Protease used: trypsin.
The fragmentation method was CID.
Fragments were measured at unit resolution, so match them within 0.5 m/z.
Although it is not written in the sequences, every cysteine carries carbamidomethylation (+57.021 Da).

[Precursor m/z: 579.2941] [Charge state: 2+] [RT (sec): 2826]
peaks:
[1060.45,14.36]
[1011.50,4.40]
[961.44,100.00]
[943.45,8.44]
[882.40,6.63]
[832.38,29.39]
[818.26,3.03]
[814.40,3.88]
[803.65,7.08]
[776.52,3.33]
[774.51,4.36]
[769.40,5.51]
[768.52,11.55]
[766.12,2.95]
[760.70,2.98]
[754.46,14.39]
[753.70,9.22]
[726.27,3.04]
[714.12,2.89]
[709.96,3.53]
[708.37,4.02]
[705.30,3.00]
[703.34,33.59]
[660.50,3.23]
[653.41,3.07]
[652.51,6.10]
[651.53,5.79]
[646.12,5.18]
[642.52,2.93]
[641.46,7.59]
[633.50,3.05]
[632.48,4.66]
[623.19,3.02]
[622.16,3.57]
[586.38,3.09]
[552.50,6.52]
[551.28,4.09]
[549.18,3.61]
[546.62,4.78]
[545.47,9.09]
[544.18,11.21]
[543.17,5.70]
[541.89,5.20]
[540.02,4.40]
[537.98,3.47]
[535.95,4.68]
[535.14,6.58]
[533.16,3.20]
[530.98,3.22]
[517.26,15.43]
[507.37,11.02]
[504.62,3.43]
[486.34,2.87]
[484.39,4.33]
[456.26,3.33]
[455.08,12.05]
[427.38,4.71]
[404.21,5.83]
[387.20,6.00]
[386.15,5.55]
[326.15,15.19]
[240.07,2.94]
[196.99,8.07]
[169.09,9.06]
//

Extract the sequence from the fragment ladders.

The precursor at m/z 579.2941, charge 2+, has a neutral mass of 1156.574 Da.

y series, read from the C-terminus, beginning at water plus a proton (19.018):
y 404.21: +385.19 = an open gap
y 517.26: +113.05 = L/I
y 703.34: +186.08 = W
y 832.38: +129.04 = E
y 961.44: +129.06 = E
y 1060.45: +99.01 = V
What is left from the last y ion to MH+: 97.13 = P

With a proton (1.007) as the starting point, the b ladder from the N-terminus reads:
b2 196.99: +195.98 = a gap that may be P + V (this step gives no order)
b3 326.15: +129.16 = E
b4 455.08: +128.93 = E
b6 754.46: +299.38 = a gap that may be L/I + W (this step gives no order)
b7 882.40: +127.94 = K/Q
b8 1011.50: +129.10 = E
The whole peptide (MH+ - H2O) lies 128.07 above the last b ion, matching K/Q

The match is PVEEWLQEK (calculated mass 1156.576 Da). The masses do not tell L from I or K from Q, so that choice is not read from the ladders.

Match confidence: 0.99
Fragment matches:
169.09	a2
196.99	b2
326.15	b3
386.15	y3-H2O
387.20	y3-NH3
404.21	y3
455.08	b4
456.26	b4 iso1
517.26	y4
703.34	y5
754.46	b6
814.40	y6-H2O
832.38	y6
882.40	b7
943.45	y7-H2O
961.44	y7
1011.50	b8
1060.45	y8